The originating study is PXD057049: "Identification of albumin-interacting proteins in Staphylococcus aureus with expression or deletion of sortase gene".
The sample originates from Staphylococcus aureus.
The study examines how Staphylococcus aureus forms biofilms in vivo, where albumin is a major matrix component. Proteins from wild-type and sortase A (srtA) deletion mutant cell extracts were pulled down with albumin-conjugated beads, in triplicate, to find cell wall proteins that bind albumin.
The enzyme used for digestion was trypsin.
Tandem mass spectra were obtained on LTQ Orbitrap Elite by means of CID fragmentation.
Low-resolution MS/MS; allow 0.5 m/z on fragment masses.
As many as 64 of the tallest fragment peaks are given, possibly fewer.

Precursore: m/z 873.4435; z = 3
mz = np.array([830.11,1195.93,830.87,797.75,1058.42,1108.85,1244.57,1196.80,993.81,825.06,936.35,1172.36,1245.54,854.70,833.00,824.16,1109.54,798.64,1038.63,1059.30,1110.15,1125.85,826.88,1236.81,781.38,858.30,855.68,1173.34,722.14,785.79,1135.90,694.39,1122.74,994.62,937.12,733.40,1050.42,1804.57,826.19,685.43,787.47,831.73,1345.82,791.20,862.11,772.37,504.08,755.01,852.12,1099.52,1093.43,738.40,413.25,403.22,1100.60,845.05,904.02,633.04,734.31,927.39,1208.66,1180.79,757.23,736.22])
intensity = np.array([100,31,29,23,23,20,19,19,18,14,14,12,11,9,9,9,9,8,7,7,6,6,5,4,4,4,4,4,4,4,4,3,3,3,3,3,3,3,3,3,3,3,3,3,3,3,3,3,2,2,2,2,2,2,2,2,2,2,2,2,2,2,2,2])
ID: MPC(+71.04)TEDYLSLILNRLC(+57.02)VLHEK [good]
PTMs: propionamide on C3 and carbamidomethylation on C16
Precursor mass error: +0.8 ppm
Measured neutral mass: 2617.309 Da
Explained peaks: 830.11 [y20+++], 1195.93 [y19++], 797.75 [y19+++ or y13++], 1058.42 [y17++], 1108.85 [y18++], 1244.57 [y20++], 993.81 [y16++], 825.06 [b20+++], 936.35 [y15++], 1172.36 [b19++], 854.70 [y14++], 1236.81 [b20++], 504.08 [b4], 1093.43 [b9-H2O], 413.25 [y3], 403.22 [b3]